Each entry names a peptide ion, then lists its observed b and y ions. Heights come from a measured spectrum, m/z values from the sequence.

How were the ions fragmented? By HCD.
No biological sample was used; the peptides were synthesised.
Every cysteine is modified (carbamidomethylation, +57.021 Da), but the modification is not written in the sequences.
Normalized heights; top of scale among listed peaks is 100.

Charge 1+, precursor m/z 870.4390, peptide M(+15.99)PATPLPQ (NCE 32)
1) 147.08[2] (y1)
2) 244.13[100] (y2)
3) 245.10[19] (b2)
4) 316.13[12] (b3)
5) 357.21[3] (y3)
6) 417.18[31] (b4)
7) 454.27[29] (y4)
8) 514.23[2] (b5)
9) 555.31[8] (y5)
10) 627.32[17] (b6)

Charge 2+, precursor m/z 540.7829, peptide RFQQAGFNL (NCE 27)
1) 132.10[27] (y1)
2) 246.14[34] (y2)
3) 280.65[5] (b4^2)
4) 304.18[4] (b2)
5) 316.17[9] (b5^2)
6) 344.68[13] (b6^2)
7) 393.21[3] (y3)
8) 418.21[11] (b7^2)
9) 432.24[19] (b3)
10) 450.23[2] (y4)
11) 475.24[5] (b8^2)
12) 521.27[2] (y5)
13) 560.29[32] (b4)
14) 631.33[49] (b5)
15) 649.33[2] (y6)
16) 688.35[78] (b6)
17) 835.42[100] (b7)
18) 949.46[39] (b8)

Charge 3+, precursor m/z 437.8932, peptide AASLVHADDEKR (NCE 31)
1) 143.08[25] (b2)
2) 175.12[16] (y1)
3) 216.63[2] (y3^2)
4) 230.11[5] (b3)
5) 274.15[2] (y4^2)
6) 303.21[24] (y2)
7) 367.18[3] (y6^2)
8) 432.26[13] (y3)
9) 435.71[100] (y7^2)
10) 485.24[32] (y8^2)
11) 541.78[11] (y9^2)
12) 547.28[13] (y4)
13) 585.30[56] (y10^2)
14) 620.82[22] (y11^2)
15) 662.31[24] (y5)
16) 733.35[68] (y6)
17) 870.41[56] (y7)
18) 969.47[13] (y8)

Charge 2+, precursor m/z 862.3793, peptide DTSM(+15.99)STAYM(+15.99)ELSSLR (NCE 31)
1) 175.12[26] (y1)
2) 217.08[13] (b2)
3) 288.20[13] (y2)
4) 304.11[13] (b3)
5) 375.24[40] (y3)
6) 451.15[17] (b4)
7) 462.27[78] (y4)
8) 507.75[5] (y8^2)
9) 538.18[8] (b5)
10) 543.27[1] (y9^2)
11) 575.35[37] (y5)
12) 593.79[2] (y10^2)
13) 639.23[4] (b6)
14) 704.39[47] (y6)
15) 710.27[6] (b7)
16) 710.83[3] (y12^2)
17) 754.34[3] (y13^2)
18) 851.43[54] (y7)
19) 873.33[3] (b8)
20) 1014.49[100] (y8)
21) 1085.53[87] (y9)
22) 1149.41[2] (b10)
23) 1186.58[53] (y10)
24) 1273.61[76] (y11)
25) 1420.64[5] (y12)
26) 1507.68[3] (y13)

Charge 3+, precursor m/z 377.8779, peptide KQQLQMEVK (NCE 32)
1) 147.11[100] (y1)
2) 193.11[5] (b3^2)
3) 246.18[85] (y2)
4) 257.16[37] (b2)
5) 375.22[16] (y3)
6) 385.22[100] (b3)
7) 498.30[45] (b4)
8) 502.27[7] (y8^2)
9) 506.26[59] (y4)
10) 634.32[10] (y5)
11) 757.40[1] (b6)

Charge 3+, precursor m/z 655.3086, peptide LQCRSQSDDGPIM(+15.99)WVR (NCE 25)
1) 175.12[13] (y1)
2) 242.15[33] (b2)
3) 274.19[7] (y2)
4) 387.19[7] (b6^2)
5) 409.22[47] (y6^2)
6) 430.71[3] (b7^2)
7) 437.73[30] (y7^2)
8) 460.27[20] (y3)
9) 488.22[17] (b8^2)
10) 495.25[7] (y8^2)
11) 545.73[20] (b9^2)
12) 574.24[17] (b10^2)
13) 596.28[7] (y10^2)
14) 607.30[27] (y4)
15) 622.77[7] (b11^2)
16) 679.31[7] (b12^2)
17) 720.39[7] (y5)
18) 752.83[3] (b13^2)
19) 773.37[10] (b6)
20) 781.87[7] (y13^2)
21) 817.44[27] (y6)
22) 860.40[3] (b7)
23) 861.89[100] (y14^2)
24) 874.46[30] (y7)
25) 895.40[3] (b15^2)
26) 925.92[20] (y15^2)
27) 975.43[10] (b8)
28) 989.49[13] (y8)
29) 1090.46[17] (b9)
30) 1104.51[7] (y9)
31) 1147.48[23] (b10)
32) 1191.55[7] (y10)

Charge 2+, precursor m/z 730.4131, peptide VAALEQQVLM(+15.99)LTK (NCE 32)
1) 147.11[12] (y1)
2) 171.11[72] (b2)
3) 242.15[100] (b3)
4) 248.16[18] (y2)
5) 355.23[9] (b4)
6) 361.24[19] (y3)
7) 484.28[6] (b5)
8) 488.78[4] (y8^2)
9) 508.28[29] (y4)
10) 553.30[3] (y9^2)
11) 609.84[3] (y10^2)
12) 612.34[4] (b6)
13) 621.36[41] (y5)
14) 720.43[28] (y6)
15) 740.39[8] (b7)
16) 839.46[5] (b8)
17) 848.49[28] (y7)
18) 952.55[2] (b9)
19) 976.55[38] (y8)
20) 1105.59[56] (y9)
21) 1218.68[15] (y10)
22) 1289.71[14] (y11)
23) 1360.75[3] (y12)

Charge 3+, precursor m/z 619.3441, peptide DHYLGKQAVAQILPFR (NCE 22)
1) 253.09[60] (b2)
2) 416.16[40] (b3)
3) 419.24[80] (y3)
4) 457.23[20] (b8^2)
5) 506.76[60] (b9^2)
6) 532.32[80] (y4)
7) 542.28[60] (b10^2)
8) 606.31[100] (b11^2)
9) 645.41[60] (y5)
10) 662.85[80] (b12^2)
11) 664.40[40] (y12^2)
12) 719.40[40] (b13^2)
13) 720.94[40] (y13^2)
14) 773.47[40] (y6)
15) 802.47[80] (y14^2)
16) 844.50[40] (y7)

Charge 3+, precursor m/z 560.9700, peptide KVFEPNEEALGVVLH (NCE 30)
1) 156.08[41] (y1)
2) 228.17[3] (b2)
3) 269.16[28] (y2)
4) 319.21[11] (y6^2)
5) 354.72[1] (y7^2)
6) 358.19[2] (b6^2)
7) 368.23[19] (y3)
8) 375.24[7] (b3)
9) 422.71[10] (b7^2)
10) 467.30[13] (y4)
11) 487.23[11] (b8^2)
12) 504.28[29] (b4)
13) 522.75[12] (b9^2)
14) 524.32[100] (y5)
15) 579.30[2] (b10^2)
16) 589.31[5] (y11^2)
17) 601.33[3] (b5)
18) 607.81[1] (b11^2)
19) 637.40[34] (y6)
20) 708.44[27] (y7)
21) 715.38[15] (b6)
22) 837.48[6] (y8)
23) 844.42[21] (b7)
24) 966.53[2] (y9)
25) 973.46[18] (b8)
26) 1044.50[34] (b9)
27) 1214.61[1] (b11)

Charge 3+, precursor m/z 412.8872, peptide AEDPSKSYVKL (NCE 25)
1) 132.10[5] (y1)
2) 201.09[37] (b2)
3) 260.20[15] (y2)
4) 316.11[13] (b3)
5) 359.27[3] (y3)
6) 369.23[1] (y6^2)
7) 412.75[15] (y7^2)
8) 461.27[100] (y8^2)
9) 518.79[74] (y9^2)
10) 522.33[3] (y4)
11) 583.31[26] (y10^2)
12) 609.36[9] (y5)
13) 737.46[4] (y6)
14) 824.49[6] (y7)
15) 921.54[3] (y8)

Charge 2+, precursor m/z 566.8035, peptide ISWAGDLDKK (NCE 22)
1) 147.11[7] (y1)
2) 201.12[25] (b2)
3) 275.21[33] (y2)
4) 387.20[9] (b3)
5) 390.23[2] (y3)
6) 458.24[20] (b4)
7) 466.75[100] (y8^2)
8) 503.32[8] (y4)
9) 510.26[68] (y9^2)
10) 515.26[2] (b5)
11) 618.35[3] (y5)
12) 630.29[4] (b6)
13) 675.37[33] (y6)
14) 746.40[28] (y7)
15) 858.40[10] (b8)
16) 932.48[25] (y8)
17) 986.49[2] (b9)
18) 1019.52[15] (y9)

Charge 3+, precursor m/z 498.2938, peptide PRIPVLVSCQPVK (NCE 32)
1) 147.11[12] (y1)
2) 184.13[1] (b3^2)
3) 232.65[14] (b4^2)
4) 246.18[2] (y2)
5) 254.16[7] (b2)
6) 282.19[12] (b5^2)
7) 316.17[2] (y5^2)
8) 338.73[8] (b6^2)
9) 343.23[38] (y3)
10) 359.68[3] (y6^2)
11) 367.25[20] (b3)
12) 388.26[2] (b7^2)
13) 409.22[2] (y7^2)
14) 471.29[4] (y4)
15) 563.37[98] (b5)
16) 631.32[19] (y5)
17) 676.45[93] (b6)
18) 718.36[100] (y6)
19) 775.52[8] (b7)
20) 817.42[48] (y7)
21) 862.55[1] (b8)
22) 930.51[13] (y8)